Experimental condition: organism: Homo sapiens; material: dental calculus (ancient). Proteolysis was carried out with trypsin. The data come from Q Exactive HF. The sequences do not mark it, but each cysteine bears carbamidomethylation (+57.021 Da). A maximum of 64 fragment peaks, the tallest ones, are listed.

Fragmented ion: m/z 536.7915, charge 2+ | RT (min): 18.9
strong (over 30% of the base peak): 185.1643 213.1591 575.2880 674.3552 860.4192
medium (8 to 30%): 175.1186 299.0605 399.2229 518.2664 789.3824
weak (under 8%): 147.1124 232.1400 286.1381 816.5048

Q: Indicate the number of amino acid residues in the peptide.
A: Residues: 11.

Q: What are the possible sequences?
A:
- LVADVGGTNAR: 0.99

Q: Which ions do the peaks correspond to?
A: 175.1186 y(1), 518.2664 y(5), 575.2880 y(6), 674.3552 y(7), 789.3824 y(8), 860.4192 y(9), 213.1591 b(2), 399.2229 b(4), 185.1643 a(2), 286.1381 internal-VAD

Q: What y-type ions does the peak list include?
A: y1, y5, y6, y7, y8 and y9.

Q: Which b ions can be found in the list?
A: b2 and b4.